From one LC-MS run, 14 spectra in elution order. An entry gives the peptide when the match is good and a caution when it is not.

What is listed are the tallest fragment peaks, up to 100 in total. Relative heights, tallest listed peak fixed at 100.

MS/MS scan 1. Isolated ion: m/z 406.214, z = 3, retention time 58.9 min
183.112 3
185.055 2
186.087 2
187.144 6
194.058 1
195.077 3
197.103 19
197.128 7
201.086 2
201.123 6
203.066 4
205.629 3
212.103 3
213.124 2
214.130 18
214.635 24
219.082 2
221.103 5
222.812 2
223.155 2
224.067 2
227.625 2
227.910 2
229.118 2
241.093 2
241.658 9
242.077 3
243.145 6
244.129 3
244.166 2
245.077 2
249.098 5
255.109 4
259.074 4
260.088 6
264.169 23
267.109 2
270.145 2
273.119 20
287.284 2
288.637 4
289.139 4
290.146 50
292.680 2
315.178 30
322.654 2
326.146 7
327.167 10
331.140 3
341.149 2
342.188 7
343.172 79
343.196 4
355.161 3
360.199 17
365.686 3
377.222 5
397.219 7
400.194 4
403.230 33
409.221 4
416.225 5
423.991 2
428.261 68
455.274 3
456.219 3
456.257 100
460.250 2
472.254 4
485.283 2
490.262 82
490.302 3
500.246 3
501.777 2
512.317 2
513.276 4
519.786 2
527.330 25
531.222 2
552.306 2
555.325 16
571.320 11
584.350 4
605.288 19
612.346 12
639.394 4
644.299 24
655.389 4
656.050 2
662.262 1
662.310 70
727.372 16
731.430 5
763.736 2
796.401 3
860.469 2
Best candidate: GREIVGDSIDR
ID confidence: 99%
Backbone bonds with an ion: 8 of 10; Precursor neutral mass: 1215.620 Da
Fragment annotation: 456.257 -> b4, 490.262 -> y4, 343.172 -> b3, 662.310 -> y6, 428.261 -> a4, 290.146 -> y2, 403.230 -> y3, 315.178 -> a3, 527.330 -> a5, 644.299 -> y6-H2O, 273.119 -> y2-NH3, 197.103 -> b2-NH3, 605.288 -> y5, 214.130 -> b2, 555.325 -> b5, 727.372 -> b7, 612.346 -> b6, 326.146 -> b3-NH3, 260.088 -> int(GDS), 201.123 -> int(SI), 472.254 -> y4-H2O, 203.066 -> int(DS), 584.350 -> a6, 242.077 -> int(GDS-H2O), 796.401 -> b8-H2O, 183.112 -> int(SI-H2O), 322.654 -> y6-H2O++, 229.118 -> int(ID), 185.055 -> int(DS-H2O)

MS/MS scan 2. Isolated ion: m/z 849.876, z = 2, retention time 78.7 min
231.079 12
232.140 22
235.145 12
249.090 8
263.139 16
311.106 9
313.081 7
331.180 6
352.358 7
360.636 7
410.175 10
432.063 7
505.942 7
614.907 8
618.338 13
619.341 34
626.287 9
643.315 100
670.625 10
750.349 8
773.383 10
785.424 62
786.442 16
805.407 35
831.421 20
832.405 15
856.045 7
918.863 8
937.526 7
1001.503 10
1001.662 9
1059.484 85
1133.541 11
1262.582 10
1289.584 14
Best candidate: VYM[+15.9949]TEPFGDPNQER
ID confidence: 90%
Backbone bonds with an ion: 4 of 13; Precursor neutral mass: 1697.737 Da
Fragment annotation: 643.315 -> y5, 1059.484 -> y9, 263.139 -> b2, 1289.584 -> y11, 235.145 -> a2, 410.175 -> b3, 626.287 -> y5-NH3

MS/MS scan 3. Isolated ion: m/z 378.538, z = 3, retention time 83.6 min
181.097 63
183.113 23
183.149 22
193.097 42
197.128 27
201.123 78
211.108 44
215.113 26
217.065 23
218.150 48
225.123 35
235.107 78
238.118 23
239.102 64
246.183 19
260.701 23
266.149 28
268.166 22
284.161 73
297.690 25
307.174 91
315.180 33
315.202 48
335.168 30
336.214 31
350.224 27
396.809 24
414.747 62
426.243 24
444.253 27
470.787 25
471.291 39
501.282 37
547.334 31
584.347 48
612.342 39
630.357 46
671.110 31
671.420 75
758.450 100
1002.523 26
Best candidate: M[+15.9949]DLSSLRPAK
ID confidence: 90%
Backbone bonds with an ion: 4 of 9; Precursor neutral mass: 1132.592 Da
Fragment annotation: 758.450 -> y7, 201.123 -> y2-NH3, 671.420 -> y6, 218.150 -> y2, 315.202 -> y3, 336.214 -> y6++, 444.253 -> int(SSLR)

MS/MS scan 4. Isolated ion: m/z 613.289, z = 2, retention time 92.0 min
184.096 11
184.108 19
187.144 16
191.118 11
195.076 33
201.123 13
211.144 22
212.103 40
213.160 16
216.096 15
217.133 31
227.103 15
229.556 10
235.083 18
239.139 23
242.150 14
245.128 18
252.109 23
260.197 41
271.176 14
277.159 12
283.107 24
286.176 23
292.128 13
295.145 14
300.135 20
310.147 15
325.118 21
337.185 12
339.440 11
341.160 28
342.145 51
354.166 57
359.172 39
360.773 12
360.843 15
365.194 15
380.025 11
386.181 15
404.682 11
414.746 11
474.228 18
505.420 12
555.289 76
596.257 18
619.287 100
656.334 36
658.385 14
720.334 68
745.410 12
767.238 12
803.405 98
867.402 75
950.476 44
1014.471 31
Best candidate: NPFFTPAM[+15.9949]ER
ID confidence: 90%
Backbone bonds with an ion: 4 of 9; Precursor neutral mass: 1224.563 Da
Fragment annotation: 619.287 -> y5, 803.405 -> y7-CH4SO, 555.289 -> y5-CH4SO, 867.402 -> y7, 720.334 -> y6, 342.145 -> b3-NH3, 950.476 -> y8-CH4SO, 212.103 -> b2, 359.172 -> b3, 656.334 -> y6-CH4SO, 195.076 -> b2-NH3, 1014.471 -> y8, 341.160 -> b3-H2O, 184.108 -> a2, 310.147 -> y5++

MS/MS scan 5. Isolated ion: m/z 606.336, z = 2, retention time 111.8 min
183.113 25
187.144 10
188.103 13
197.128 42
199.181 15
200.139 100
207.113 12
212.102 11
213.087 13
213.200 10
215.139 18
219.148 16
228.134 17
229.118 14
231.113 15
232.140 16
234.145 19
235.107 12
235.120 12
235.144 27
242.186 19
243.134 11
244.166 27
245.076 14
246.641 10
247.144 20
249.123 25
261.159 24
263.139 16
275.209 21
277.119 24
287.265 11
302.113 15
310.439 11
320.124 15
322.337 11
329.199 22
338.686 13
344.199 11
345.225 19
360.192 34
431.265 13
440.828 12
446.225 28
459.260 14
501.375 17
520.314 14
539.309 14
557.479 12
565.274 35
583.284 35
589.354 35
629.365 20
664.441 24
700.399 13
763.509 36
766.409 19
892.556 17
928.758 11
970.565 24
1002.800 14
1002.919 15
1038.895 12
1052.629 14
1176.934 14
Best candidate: GDFEVYILKK
ID confidence: 90%
Backbone bonds with an ion: 6 of 9; Precursor neutral mass: 1210.657 Da
Fragment annotation: 763.509 -> y6, 664.441 -> y5, 275.209 -> y2, 892.556 -> y7, 501.375 -> y4, 320.124 -> b3, 302.113 -> b3-H2O, 520.314 -> y8++

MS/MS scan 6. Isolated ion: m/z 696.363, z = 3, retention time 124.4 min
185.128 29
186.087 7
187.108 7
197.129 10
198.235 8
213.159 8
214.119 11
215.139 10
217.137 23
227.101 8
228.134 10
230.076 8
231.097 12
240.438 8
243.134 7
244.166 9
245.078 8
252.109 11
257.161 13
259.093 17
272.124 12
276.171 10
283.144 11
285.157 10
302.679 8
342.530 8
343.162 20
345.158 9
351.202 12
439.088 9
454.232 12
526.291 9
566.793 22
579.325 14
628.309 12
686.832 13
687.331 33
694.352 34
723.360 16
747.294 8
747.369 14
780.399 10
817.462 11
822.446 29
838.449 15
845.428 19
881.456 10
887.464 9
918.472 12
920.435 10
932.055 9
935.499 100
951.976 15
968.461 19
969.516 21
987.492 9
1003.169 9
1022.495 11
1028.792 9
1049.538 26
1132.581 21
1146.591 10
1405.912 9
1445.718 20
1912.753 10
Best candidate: LAGGVMITASHNPPIYNGFK
ID confidence: 90%
Backbone bonds with an ion: 9 of 19; Precursor neutral mass: 2086.067 Da
Fragment annotation: 935.499 -> y8, 185.128 -> b2, 1049.538 -> y9, 1445.718 -> y13, 845.428 -> y15++, 723.360 -> y13++, 951.976 -> y18++, 838.449 -> y7, 351.202 -> y3, 918.472 -> y8-NH3, 628.309 -> y5, 214.119 -> int(GGV), 276.171 -> y2-H2O, 285.157 -> int(AGGV), 987.492 -> y19++, 345.158 -> int(GGVM), 186.087 -> int(AGG)

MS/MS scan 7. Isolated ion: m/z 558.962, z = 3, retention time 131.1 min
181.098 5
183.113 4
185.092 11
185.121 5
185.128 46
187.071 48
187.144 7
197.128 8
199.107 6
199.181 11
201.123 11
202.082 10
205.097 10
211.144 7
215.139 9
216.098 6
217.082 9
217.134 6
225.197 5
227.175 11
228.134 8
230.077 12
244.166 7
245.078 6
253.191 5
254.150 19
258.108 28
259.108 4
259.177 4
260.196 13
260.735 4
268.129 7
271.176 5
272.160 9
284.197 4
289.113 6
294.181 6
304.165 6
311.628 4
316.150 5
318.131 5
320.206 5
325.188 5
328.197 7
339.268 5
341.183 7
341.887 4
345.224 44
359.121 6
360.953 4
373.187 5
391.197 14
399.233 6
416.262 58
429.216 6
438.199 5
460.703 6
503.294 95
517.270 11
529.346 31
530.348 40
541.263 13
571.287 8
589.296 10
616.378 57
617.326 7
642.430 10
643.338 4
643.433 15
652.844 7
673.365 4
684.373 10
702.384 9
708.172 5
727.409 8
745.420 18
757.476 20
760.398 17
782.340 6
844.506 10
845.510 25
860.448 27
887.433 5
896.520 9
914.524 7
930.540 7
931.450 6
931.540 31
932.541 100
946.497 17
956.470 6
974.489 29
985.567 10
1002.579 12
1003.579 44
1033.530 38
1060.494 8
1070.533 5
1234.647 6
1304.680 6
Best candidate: GEALASISSVSHFELK
ID confidence: 90%
Backbone bonds with an ion: 9 of 15; Precursor neutral mass: 1673.864 Da
Fragment annotation: 187.071 -> b2, 1033.530 -> y9, 258.108 -> b3, 946.497 -> y8, 760.398 -> y6, 260.196 -> y2, 517.270 -> y9++, 617.326 -> y11++, 652.844 -> y12++, 1304.680 -> y12, 673.365 -> y5

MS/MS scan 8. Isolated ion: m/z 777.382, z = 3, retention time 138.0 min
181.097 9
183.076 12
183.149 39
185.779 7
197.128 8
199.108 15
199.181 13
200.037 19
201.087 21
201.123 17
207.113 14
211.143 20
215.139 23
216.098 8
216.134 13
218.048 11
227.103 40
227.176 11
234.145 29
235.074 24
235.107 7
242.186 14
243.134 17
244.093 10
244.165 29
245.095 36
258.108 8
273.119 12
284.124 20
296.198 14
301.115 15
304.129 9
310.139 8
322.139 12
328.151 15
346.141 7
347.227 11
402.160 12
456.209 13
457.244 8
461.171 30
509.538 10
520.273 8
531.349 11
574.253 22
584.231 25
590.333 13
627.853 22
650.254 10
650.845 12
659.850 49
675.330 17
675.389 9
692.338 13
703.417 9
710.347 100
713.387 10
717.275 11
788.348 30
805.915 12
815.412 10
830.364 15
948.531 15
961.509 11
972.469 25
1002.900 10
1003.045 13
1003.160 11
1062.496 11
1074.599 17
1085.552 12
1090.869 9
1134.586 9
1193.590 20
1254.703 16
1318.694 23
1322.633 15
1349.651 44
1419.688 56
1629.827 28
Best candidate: EATGNEVPLPETMEEIMSKPK
ID confidence: 90%
Backbone bonds with an ion: 9 of 20; Precursor neutral mass: 2329.124 Da
Fragment annotation: 710.347 -> y12++, 1419.688 -> y12, 244.165 -> y2, 1629.827 -> y14, 584.231 -> b6-H2O, 201.087 -> b2, 284.124 -> b3-H2O, 1193.590 -> y10, 1322.633 -> y11, 328.151 -> int(PET), 301.115 -> int(GNE), 590.333 -> y5, 273.119 -> int(TGN), 183.076 -> b2-H2O, 402.160 -> int(TGNE), 961.509 -> y8, 717.275 -> int(PETMEE), 815.412 -> y14++, 703.417 -> y6, 310.139 -> int(PET-H2O)
Probable second peptide in the scan: SM[+15.9949]PM[+15.9949]TDIVDLALKS/2 at m/z 776.88, with 234.145 -> y2, 235.074 -> b2, 347.227 -> y3, 531.349 -> y5, 1074.599 -> y10, 1318.694 -> y12

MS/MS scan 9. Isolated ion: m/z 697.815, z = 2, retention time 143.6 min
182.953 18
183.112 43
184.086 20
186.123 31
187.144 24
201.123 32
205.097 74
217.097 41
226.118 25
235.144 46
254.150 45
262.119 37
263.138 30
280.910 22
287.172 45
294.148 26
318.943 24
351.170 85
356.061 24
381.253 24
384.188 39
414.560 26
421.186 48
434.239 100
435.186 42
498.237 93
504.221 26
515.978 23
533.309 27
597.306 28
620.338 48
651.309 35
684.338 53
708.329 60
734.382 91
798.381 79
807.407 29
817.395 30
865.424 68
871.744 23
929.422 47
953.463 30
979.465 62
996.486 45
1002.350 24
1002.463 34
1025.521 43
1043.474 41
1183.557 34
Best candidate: FGFNMNSVFGM[+15.9949]K
ID confidence: 99%
Backbone bonds with an ion: 9 of 11; Precursor neutral mass: 1393.615 Da
Fragment annotation: 434.239 -> y4-CH4SO, 498.237 -> y4, 734.382 -> y7-CH4SO, 351.170 -> y3, 798.381 -> y7, 205.097 -> b2, 865.424 -> y8-CH4SO, 979.465 -> y9-CH4SO, 684.338 -> y6, 620.338 -> y6-CH4SO, 929.422 -> y8, 287.172 -> y3-CH4SO, 1043.474 -> y9, 1183.557 -> y11-CH4SO, 597.306 -> y5, 533.309 -> y5-CH4SO, 294.148 -> y2

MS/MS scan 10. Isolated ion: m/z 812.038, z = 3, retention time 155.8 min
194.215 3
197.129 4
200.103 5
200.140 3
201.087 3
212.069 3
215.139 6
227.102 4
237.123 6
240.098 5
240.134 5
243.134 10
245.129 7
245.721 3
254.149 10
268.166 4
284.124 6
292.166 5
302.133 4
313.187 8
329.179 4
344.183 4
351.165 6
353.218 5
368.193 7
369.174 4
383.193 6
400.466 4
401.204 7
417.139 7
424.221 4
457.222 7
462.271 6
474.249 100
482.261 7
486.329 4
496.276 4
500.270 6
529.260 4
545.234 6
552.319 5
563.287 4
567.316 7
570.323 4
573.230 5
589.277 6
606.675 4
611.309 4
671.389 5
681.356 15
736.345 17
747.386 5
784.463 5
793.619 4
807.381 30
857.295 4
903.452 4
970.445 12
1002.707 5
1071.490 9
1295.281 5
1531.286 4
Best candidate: GVDDWVYKEAAETYAFDPAMR
ID confidence: 90%
Backbone bonds with an ion: 7 of 20; Precursor neutral mass: 2433.092 Da
Fragment annotation: 474.249 -> y4, 807.381 -> y7, 736.345 -> y6, 970.445 -> y8, 1071.490 -> y9, 417.139 -> int(DDW), 457.222 -> y4-NH3, 284.124 -> int(DPA), 589.277 -> y5, 545.234 -> a5, 573.230 -> b5, 329.179 -> int(KEA), 302.133 -> int(AET)

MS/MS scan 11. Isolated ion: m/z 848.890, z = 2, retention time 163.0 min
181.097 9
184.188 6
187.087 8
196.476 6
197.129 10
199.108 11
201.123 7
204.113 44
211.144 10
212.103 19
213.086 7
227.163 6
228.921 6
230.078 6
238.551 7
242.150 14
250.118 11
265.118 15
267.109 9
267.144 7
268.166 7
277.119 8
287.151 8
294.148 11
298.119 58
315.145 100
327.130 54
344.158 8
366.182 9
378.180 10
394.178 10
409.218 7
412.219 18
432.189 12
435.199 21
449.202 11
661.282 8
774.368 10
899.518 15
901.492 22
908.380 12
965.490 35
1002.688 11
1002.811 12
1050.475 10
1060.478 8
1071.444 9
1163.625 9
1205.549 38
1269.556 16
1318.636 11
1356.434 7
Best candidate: WQLPTYSEM[+15.9949]LFEH
ID confidence: 90%
Backbone bonds with an ion: 5 of 12; Precursor neutral mass: 1695.765 Da
Fragment annotation: 315.145 -> b2, 298.119 -> b2-NH3, 1205.549 -> y10-CH4SO, 1269.556 -> y10, 432.189 -> y3, 908.380 -> y7, 1318.636 -> y11-CH4SO, 449.202 -> int(PTYS), 267.109 -> y2-H2O, 1071.444 -> y8, 287.151 -> a2

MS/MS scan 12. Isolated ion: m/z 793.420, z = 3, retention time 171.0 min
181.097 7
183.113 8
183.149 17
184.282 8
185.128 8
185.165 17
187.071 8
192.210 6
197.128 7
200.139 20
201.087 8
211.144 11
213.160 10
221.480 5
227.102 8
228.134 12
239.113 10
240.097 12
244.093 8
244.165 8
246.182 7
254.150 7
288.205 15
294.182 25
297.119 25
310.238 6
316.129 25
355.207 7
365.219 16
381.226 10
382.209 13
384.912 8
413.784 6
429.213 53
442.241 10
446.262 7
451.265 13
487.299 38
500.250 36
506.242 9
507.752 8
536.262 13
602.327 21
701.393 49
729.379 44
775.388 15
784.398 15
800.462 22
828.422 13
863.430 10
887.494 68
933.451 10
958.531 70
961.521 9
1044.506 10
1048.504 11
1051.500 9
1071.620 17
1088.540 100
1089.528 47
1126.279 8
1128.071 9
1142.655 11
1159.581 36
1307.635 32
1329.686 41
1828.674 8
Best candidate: KINM[+15.9949]LEEGTGFALASVVDQAIR
ID confidence: 90%
Backbone bonds with an ion: 10 of 21; Precursor neutral mass: 2377.238 Da
Fragment annotation: 958.531 -> y9, 887.494 -> y8, 429.213 -> b7-NH3++, 701.393 -> y6, 1089.528 -> b10, 487.299 -> y4, 1307.635 -> b12, 800.462 -> y7, 602.327 -> y5, 1071.620 -> y10, 288.205 -> y2, 536.262 -> b10-H2O++, 1142.655 -> y11, 507.752 -> b9-H2O++

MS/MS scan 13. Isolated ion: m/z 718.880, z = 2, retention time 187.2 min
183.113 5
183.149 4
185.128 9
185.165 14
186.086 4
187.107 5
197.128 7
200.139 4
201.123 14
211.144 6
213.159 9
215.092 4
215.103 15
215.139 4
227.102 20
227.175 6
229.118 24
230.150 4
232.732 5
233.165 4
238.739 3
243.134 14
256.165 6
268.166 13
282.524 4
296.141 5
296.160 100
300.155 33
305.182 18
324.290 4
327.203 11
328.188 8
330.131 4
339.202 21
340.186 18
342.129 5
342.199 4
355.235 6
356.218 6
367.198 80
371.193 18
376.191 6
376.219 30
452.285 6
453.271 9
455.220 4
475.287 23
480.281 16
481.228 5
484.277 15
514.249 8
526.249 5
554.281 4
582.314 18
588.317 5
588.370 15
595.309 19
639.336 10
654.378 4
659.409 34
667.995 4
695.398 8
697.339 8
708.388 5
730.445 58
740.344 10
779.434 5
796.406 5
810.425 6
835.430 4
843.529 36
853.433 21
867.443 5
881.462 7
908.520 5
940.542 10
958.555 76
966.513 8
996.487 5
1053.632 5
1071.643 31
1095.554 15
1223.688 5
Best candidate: EVIKSPHDVQER
ID confidence: 75%
Not ruled out: other (25%)
Precursor neutral mass: 1435.745 Da
Fragment annotation: 229.118 -> b2, 1095.554 -> y9, 201.123 -> a2, 453.271 -> b4-NH3, 452.285 -> b4-H2O, 654.378 -> b6, 342.199 -> b3

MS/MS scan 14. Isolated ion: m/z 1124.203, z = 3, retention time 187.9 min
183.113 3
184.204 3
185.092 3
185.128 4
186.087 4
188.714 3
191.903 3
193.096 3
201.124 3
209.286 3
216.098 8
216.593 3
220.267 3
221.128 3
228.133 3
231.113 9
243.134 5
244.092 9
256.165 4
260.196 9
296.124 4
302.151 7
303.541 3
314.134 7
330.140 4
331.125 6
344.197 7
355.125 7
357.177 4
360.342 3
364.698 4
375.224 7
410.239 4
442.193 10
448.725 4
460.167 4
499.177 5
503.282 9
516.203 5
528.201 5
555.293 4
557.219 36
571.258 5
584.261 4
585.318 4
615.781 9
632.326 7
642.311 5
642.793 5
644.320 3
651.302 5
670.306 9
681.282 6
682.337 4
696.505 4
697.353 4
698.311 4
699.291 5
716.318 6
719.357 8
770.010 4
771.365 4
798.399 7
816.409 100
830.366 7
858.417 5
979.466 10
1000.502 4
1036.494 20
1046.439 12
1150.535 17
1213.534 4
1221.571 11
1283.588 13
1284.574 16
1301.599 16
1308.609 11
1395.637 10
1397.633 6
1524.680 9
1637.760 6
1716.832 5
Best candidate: ANTNDSLNTDLAAIFTAIESSANGYPSEQDIK
ID confidence: 99%
Backbone bonds with an ion: 20 of 31; Precursor neutral mass: 3369.587 Da
Fragment annotation: 816.409 -> y7, 557.219 -> int(PSEQD), 1036.494 -> y9, 1150.535 -> y10, 1284.574 -> b13-NH3, 1301.599 -> b13, 1283.588 -> b13-H2O, 1046.439 -> b10, 1221.571 -> y11, 1308.609 -> y12, 442.193 -> int(PSEQ), 1395.637 -> y13, 979.466 -> y8, 503.282 -> y4, 260.196 -> y2, 670.306 -> int(PSEQDI), 244.092 -> int(QD), 1524.680 -> y14, 216.098 -> int(NT), 719.357 -> y6, 375.224 -> y3, 314.134 -> int(PSE), 830.366 -> b8, 798.399 -> y7-H2O, 632.326 -> y5, 331.125 -> int(TND), 1637.760 -> y15, 716.318 -> b7, 243.134 -> int(IE), 699.291 -> b7-NH3, 499.177 -> b5-NH3, 516.203 -> b5, 1213.534 -> b12-NH3, 256.165 -> int(LAA), 296.124 -> int(PSE-H2O), 460.167 -> int(SEQD), 357.177 -> int(QDI), 330.140 -> int(NTN), 185.128 -> int(LA), 186.087 -> b2, 183.113 -> int(SL-H2O), 185.092 -> int(PS), 228.133 -> int(LN), 201.124 -> int(SL)

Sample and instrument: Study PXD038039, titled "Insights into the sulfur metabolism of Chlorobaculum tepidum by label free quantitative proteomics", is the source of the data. Organism: Chlorobaculum tepidum TLS. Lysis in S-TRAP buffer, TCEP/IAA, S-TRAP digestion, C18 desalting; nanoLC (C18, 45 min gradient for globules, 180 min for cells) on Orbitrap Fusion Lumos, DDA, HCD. Experimental condition: material: whole cell lysate; time: 40 hours post incubation. Proteolytic enzyme: trypsin. The spectra were recorded with HCD fragmentation.